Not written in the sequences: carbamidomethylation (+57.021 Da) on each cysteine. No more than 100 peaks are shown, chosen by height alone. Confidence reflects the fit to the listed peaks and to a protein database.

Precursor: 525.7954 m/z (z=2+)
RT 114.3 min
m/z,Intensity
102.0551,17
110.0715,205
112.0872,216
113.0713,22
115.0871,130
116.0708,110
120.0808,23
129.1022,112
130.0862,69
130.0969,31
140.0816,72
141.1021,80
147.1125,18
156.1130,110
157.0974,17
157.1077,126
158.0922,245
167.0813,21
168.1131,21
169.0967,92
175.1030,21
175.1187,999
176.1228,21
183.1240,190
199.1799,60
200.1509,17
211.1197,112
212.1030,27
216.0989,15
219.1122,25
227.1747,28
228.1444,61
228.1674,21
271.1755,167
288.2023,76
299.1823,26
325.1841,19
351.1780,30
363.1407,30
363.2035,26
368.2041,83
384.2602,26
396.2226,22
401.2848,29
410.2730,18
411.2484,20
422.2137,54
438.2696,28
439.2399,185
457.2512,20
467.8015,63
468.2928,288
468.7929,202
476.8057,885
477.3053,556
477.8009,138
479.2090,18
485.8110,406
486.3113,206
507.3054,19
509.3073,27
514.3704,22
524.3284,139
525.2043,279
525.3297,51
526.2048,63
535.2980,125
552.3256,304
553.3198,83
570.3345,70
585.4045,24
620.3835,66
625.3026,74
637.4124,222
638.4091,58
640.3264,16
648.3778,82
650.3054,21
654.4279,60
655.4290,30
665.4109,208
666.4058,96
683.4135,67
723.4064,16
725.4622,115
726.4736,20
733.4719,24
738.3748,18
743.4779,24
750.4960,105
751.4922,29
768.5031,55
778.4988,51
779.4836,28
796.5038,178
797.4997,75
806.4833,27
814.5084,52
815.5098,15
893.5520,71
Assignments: y1 +R (175.12) | y2 +L (288.20) | y3 +L (401.28) | y4 +L (514.37) | y5 +A (585.40) | b2 +RA (228.14) | b3 +A (299.18) | b6 +S(+79.97)AL (650.31) | y1-18 (157.11) | y1-17 (158.09) | y2-17 (271.18) | y3-17 (384.26) | y6-98 (654.43) | y7-98 (725.46) | y8-98 (796.50) | b2-17 (211.12) | b4-98 (368.20) | b5-98 (439.24) | b6-98 (552.33) | b7-98 (665.41) | b8-98 (778.50) | a2 (200.15) | precursor-98^2 (476.81) | int LL-28 (199.18) | int LL (227.17) | imm R-17 (112.09) | y1 iso1 (176.12) | precursor-98^2 iso1 (477.31) | y6-98 iso1 (655.43)
Peptide call: RAAS(+79.97)ALLLR, near certain, 99%
Modifications: phosphorylation on S4 | Monoisotopic mass: 1049.5747 Da | Intensity explained: 49% | From protein: Iron-sulfur cluster assembly enzyme ISCU (ISCU, Q9H1K1) | Residues: 11-19 | Protein's organism: Homo sapiens | Neutral mass: 1049.576 Da | Residues whose order the peaks leave open: R1-A2

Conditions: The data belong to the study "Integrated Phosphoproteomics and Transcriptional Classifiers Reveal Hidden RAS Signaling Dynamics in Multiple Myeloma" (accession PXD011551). Organism of origin: Homo sapiens. Conditions of this sample: health: multiple myeloma; strain: MM.1S; extract: phosphopeptide enrichment (Fe3+-IMAC). The proteins were cleaved with trypsin. Instrument: Q Exactive Plus; fragmentation: HCD.